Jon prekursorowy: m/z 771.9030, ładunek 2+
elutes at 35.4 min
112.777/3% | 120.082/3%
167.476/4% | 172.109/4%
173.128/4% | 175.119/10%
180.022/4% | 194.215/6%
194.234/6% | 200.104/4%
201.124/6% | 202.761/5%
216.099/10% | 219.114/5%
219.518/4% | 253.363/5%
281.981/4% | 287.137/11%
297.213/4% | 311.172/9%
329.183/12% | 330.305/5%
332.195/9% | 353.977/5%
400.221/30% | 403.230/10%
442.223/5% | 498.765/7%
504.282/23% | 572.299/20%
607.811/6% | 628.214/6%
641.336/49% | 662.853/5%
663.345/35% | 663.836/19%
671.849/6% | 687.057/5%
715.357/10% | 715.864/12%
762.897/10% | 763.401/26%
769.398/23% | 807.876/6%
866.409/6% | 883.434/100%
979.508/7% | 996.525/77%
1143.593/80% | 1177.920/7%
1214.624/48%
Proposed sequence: LSQAFINQHTVER
How sure: 99%
Mods: none
Mass error: -2.3 ppm
Matched intensity: 82%
From protein: Zinc finger CCCH domain-containing protein 8 (ZC3H8, Q8N5P1)
Residues: 179-191
Measured neutral mass: 1541.791 Da
Order taken from the database: V11-E12
Peak assignments: {"175.12": "y_1", "403.23": "y_3", "504.28": "y_4", "641.34": "y_5", "769.40": "y_6", "883.43": "y_7", "442.22": "y_7++", "996.53": "y_8", "498.77": "y_8++", "1143.59": "y_9", "572.30": "y_9++", "1214.62": "y_10", "607.81": "y_10++", "671.85": "y_11++", "715.36": "y_12++", "201.12": "b_2", "329.18": "b_3", "400.22": "b_4", "287.14": "y_2-NH3", "866.41": "y_7-NH3", "979.51": "y_8-NH3", "311.17": "b_3-H2O", "173.13": "a_2", "762.90": "parent-H2O++", "763.40": "parent-NH3++", "172.11": "internal QA-CO", "200.10": "internal QA", "216.10": "internal SQ", "219.11": "internal AF", "332.20": "internal AFI", "120.08": "immonium F", "715.86": "y_12++ 13C"}

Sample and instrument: The material is from Homo sapiens. Fragmentation mode: HCD.